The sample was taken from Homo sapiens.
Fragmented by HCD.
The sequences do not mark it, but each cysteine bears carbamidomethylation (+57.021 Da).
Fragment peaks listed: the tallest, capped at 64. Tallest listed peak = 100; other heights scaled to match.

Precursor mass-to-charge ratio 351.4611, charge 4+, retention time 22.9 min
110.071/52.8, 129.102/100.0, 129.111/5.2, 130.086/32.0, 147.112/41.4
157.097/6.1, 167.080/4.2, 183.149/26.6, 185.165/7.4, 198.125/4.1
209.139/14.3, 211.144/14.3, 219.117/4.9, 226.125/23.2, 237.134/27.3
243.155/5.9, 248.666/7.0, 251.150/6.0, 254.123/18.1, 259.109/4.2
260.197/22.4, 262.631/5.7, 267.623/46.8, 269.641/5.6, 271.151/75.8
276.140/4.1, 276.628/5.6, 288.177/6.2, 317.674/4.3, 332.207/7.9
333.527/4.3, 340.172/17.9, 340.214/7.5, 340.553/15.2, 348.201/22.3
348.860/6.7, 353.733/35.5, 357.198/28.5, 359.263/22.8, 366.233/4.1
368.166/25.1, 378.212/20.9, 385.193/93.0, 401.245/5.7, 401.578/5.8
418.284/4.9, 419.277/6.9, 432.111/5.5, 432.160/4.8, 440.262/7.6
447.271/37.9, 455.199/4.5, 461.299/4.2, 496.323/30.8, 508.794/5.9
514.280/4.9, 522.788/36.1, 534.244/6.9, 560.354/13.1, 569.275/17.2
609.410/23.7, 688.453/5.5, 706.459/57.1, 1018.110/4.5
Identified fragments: 147.112 y1; 260.197 y2; 359.263 y3; 496.323 y4; 248.666 y4++; 609.410 y5; 706.459 y6; 353.733 y6++; 461.299 y8++; 340.214 y9+++; 271.151 b2; 385.193 b3; 569.275 b5; 522.788 b9++; 348.860 b9+++; 129.102 y1-H2O; 130.086 y1-NH3; 254.123 b2-NH3; 368.166 b3-NH3; 276.140 b5-H2O++; 276.628 b5-NH3++; 514.280 b9-NH3++; 129.111 a1; 243.155 a2; 357.198 a3; 183.149 PL-CO internal; 209.139 HV-CO internal; 211.144 PL internal; 237.134 HV internal; 251.150 LH internal; 348.201 PLH internal; 447.271 PLHV internal; 560.354 PLHVI internal; 110.071 immonium H
Interpretation: RNNPSKPLHVIK
Conf.: 99%
Lower-ranked matches: -
Mods: none
Explained intensity: 78%
Protein match: WD repeat-containing protein 1 (WDR1, O75083)
Precursor neutral mass: 1401.815 Da
Order taken from the database: R1-N2